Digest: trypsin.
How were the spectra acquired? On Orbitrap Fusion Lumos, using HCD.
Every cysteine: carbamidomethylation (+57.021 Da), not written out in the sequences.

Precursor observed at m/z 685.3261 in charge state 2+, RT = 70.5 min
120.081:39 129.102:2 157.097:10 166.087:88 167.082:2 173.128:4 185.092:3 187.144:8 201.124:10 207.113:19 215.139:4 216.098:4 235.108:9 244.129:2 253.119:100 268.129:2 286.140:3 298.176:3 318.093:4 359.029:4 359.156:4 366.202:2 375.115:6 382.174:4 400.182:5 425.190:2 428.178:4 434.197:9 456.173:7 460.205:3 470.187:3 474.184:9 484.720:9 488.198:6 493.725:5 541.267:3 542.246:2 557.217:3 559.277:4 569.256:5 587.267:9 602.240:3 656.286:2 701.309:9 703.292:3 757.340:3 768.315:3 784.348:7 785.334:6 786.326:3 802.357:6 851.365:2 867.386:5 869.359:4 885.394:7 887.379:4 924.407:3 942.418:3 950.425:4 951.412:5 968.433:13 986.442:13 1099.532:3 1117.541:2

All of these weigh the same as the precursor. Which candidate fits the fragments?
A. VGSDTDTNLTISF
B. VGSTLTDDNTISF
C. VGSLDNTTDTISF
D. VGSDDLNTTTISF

D = VGSDDLNTTTISF. Matched ions (b and y): 8 for A, 6 for B, 6 for C and 11 for D.

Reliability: almost certain, 99%
Peaks accounted for: F immonium 120.081; a2+ 129.102; b2+ 157.097; y1+ 166.087; int. IS-CO 173.128; int. TI-CO 187.144; int. IS 201.124; int. TI 215.139; int. NT 216.098; y2-H2O+ 235.108; b3+ 244.129; y2+ 253.119; int. SDD 318.093; b4+ 359.156; y3+ 366.202; int. GSDD 375.115; b5-H2O+ 456.173; b5+ 474.184; b6-H2O+ 569.256; b6+ 587.267; b7+ 701.309; b8-H2O+ 784.348; b8-NH3+ 785.334; b8+ 802.357; b9-H2O+ 885.394; b10-H2O+ 986.442; b11-H2O+ 1099.532; b11+ 1117.541